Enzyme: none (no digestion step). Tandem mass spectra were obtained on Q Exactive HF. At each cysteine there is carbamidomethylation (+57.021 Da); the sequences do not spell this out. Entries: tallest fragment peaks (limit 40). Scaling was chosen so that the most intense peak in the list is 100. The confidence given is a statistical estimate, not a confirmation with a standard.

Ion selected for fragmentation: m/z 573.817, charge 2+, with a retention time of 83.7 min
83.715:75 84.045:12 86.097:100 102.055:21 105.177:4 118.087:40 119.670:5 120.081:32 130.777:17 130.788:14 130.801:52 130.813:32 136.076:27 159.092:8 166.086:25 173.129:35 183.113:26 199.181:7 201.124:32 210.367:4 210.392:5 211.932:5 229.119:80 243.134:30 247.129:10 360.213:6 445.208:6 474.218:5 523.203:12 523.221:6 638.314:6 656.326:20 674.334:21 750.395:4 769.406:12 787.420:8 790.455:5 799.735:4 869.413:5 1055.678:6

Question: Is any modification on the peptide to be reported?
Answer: No.

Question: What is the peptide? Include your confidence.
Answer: SLLGSSEILEV (confidence 0.99)

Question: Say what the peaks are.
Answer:
m/z 118.087: y1
m/z 247.129: y2
m/z 360.213: y3
m/z 201.124: b2
m/z 674.334: b7
m/z 787.420: b8
m/z 229.119: y2-H2O
m/z 183.113: b2-H2O
m/z 656.326: b7-H2O
m/z 769.406: b8-H2O
m/z 173.129: a2
m/z 243.134: internal EI
m/z 84.045: imm. E-H2O
m/z 86.097: imm. L/I
m/z 102.055: imm. E